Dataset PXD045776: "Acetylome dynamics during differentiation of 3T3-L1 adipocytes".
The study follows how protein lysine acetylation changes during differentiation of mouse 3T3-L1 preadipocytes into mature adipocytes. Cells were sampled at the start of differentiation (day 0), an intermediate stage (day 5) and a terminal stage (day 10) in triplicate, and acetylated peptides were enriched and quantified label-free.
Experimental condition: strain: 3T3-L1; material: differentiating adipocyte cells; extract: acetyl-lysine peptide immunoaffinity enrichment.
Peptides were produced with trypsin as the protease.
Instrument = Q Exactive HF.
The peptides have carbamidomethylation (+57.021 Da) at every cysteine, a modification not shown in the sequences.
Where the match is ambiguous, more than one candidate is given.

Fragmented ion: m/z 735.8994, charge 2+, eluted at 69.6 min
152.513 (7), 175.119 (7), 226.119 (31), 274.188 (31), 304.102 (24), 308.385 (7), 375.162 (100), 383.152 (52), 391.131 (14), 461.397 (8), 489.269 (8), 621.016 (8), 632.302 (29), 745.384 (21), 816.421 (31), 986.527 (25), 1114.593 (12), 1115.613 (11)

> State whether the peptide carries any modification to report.
Yes. Mods: acetylation on K6.

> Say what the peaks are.
  816.421 y8
  226.119 b3-18
  274.188 y2
  632.302 y6
  986.527 y9
  745.384 y7
  1114.593 y10
  175.119 y1

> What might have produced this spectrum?
GSVIQK[Acetyl]ALGGEDVR
Confidence: very strong, 99%

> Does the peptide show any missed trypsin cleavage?
No, none.

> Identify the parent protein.
Alpha-2-HS-glycoprotein (AHSG, P12763, Bos taurus), residues 232 to 245.

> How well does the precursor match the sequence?
A theoretical m/z of 735.8992 puts the error at +0.3 ppm.